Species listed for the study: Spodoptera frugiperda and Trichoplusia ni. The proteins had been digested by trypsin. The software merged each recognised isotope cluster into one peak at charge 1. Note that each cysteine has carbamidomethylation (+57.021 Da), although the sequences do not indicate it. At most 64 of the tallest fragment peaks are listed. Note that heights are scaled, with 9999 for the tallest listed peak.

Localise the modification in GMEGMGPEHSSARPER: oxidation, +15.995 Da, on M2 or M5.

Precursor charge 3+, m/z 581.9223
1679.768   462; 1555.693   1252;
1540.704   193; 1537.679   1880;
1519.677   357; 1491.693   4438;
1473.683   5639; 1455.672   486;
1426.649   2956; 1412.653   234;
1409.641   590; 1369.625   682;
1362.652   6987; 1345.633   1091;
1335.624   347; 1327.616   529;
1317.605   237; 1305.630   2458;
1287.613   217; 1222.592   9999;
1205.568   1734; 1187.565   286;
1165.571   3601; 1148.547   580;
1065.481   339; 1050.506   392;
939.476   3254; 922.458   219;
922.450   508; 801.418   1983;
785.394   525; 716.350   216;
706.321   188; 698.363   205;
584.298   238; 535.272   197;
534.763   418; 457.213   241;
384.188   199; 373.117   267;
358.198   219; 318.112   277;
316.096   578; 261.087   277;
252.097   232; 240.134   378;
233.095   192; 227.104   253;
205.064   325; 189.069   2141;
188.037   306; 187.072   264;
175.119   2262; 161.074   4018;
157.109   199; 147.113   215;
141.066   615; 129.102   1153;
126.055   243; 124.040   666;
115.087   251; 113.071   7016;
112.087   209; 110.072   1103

Result: site M5, GMEGM(+15.99)GPEHSSARPER. b2 at 189.069, y13 at 1426.649 and y14 at 1555.693 can be matched with the modification on M5, but not with it on M2.

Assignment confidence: 98%
Labelled peaks: H immonium at 110.072; R-NH3 immonium at 112.087; y1-H2O at 157.109; a2 at 161.074; y1 at 175.119; internal-EG at 187.072; b2 at 189.069; internal-GM(+15.99) at 205.064; internal-PE at 227.104; b3 at 318.112; y6 2+ at 358.198; y3-NH3 at 384.188; y9 2+ at 534.763; y6-NH3 at 698.363; y7-NH3 at 785.394; y8-NH3 at 922.450; y8 at 939.476; y9-H2O at 1050.506; y10-NH3 at 1148.547; y10 at 1165.571; y11-NH3 at 1205.568; y11 at 1222.592; y12-CH4SO at 1305.630; y13-CH4SO at 1362.652; y12 at 1369.625; y13 at 1426.649; y14-CH4SO at 1491.693; y14-H2O at 1537.679; y14 at 1555.693